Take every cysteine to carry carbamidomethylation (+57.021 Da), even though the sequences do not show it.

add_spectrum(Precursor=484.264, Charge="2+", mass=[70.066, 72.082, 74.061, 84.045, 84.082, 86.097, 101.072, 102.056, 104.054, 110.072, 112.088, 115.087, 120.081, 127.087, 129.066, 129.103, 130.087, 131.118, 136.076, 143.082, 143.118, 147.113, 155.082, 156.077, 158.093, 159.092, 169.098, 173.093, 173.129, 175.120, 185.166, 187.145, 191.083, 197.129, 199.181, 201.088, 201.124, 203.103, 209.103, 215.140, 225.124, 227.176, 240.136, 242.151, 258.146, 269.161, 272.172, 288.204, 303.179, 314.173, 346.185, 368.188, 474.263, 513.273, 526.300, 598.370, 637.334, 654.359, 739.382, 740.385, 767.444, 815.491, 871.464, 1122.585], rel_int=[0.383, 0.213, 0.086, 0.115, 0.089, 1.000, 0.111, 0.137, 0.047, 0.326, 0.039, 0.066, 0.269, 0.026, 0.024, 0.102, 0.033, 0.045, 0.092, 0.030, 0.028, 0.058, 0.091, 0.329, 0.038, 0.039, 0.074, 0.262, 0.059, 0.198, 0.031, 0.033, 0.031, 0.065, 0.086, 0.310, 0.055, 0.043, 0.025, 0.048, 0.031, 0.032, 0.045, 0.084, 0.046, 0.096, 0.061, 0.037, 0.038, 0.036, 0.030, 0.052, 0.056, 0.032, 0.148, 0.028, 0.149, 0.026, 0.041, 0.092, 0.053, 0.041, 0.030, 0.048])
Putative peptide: AELQGSLLH
How sure: 99%
Mods: none
Monoisotopic mass: 966.5134 Da
Explained intensity: 54%
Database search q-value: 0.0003
Protein: Roadblock/LC7 domain protein (SRIMR7_11480, A0ABY3YYI4)
Residues: 132-140
Organism: Streptomyces rimosus
Observed mass: 966.513 Da
Fragment matches:
  156.077 y1+
  269.161 y2+
  526.300 y5+
  654.359 y6+
  767.444 y7+
  201.088 b2+
  314.173 b3+
  637.334 y6-NH3+
  173.093 a2+
  173.129 int SL-CO
  199.181 int LL-CO
  201.124 int SL
  227.176 int LL
  240.136 int GSL-H2O
  242.151 int LQ
  258.146 int GSL
  84.045 immonium E-H2O
  86.097 immonium L/I
  101.072 immonium Q
  102.056 immonium E
  110.072 immonium H

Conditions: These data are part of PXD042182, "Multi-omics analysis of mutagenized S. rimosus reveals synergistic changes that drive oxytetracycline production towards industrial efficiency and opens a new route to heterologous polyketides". Species sampled: Streptomyces rimosus subsp. rimosus. Recorded for this sample: material: cells. Enzyme used for proteolysis: trypsin. The data come from Q Exactive HF. Charge deconvolution was applied to those fragments whose charge was readable.